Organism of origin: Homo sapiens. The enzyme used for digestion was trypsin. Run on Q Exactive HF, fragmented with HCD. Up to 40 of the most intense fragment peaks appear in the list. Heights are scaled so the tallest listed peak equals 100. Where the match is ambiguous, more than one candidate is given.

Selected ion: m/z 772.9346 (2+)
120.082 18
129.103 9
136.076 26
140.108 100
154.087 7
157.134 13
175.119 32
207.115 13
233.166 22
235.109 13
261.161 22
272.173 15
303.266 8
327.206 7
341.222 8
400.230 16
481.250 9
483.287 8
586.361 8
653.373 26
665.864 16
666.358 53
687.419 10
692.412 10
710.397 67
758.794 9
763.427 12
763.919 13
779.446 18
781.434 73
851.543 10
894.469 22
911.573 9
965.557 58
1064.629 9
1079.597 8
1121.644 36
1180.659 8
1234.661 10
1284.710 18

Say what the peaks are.
175.119 → y(1) +R
272.173 → y(2) +P
400.230 → y(4) +GA
653.373 → y(7) +PGV
710.397 → y(8) +G
781.434 → y(9) +A
965.557 → y(10) +K[+56.0262]
483.287 → y(10)^2+
1064.629 → y(11) +V
1121.644 → y(12) +G
1284.710 → y(13) +Y
261.161 → b(2) +LF
481.250 → b(4) +YG
233.166 → a(2)
341.222 → int GVK[+56.0262]
120.082 → imm(F)
136.076 → imm(Y)

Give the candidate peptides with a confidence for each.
{"LFYGVK[+56.0262]AGPGVGAPR": "90%"}

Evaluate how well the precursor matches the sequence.
m/z calculated: 772.9328. Resulting error: +2.3 ppm.

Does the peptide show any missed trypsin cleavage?
No missed sites.

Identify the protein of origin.
Phostensin (PPP1R18, Q6NYC8), residues 452 to 466.